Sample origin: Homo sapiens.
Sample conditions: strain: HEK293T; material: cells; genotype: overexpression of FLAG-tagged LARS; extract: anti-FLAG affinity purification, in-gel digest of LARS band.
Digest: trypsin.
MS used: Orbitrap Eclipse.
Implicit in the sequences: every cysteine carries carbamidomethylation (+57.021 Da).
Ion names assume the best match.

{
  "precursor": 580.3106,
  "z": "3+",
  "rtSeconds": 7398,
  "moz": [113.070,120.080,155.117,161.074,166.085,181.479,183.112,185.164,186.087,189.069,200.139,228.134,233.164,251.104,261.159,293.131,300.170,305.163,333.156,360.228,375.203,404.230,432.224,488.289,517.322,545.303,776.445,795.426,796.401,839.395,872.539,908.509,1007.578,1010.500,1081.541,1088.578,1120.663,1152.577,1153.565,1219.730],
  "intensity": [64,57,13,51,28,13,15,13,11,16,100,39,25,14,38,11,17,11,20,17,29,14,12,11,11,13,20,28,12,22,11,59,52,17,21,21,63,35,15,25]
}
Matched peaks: y1 +F 166.085 | y8 1010.500 | y9 +A 1081.541 | y10 +A 1152.577 | b2 +NI 228.134 | b3 +F 375.203 | b4 +L 488.289 | y10-CH4SO 1088.578 | a2 200.139 | internal FLV 360.228 | F immonium 120.080
Candidate peptides: {"NIFLVAATLRPETM[Oxidation]F": "firm, 99%"}
Modified residues: oxidation on M14
Monoisotopic mass: 1737.9124 Da
Precursor mass error: -1.4 ppm
Share of listed intensity explained: 35%
Bond coverage: 7 of 14
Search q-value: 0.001
Source protein: Leucine--tRNA ligase, cytoplasmic (LARS1, Q9P2J5)
Position in protein: 286-300
Protein's organism: Homo sapiens
Specificity: one end was not made by the enzyme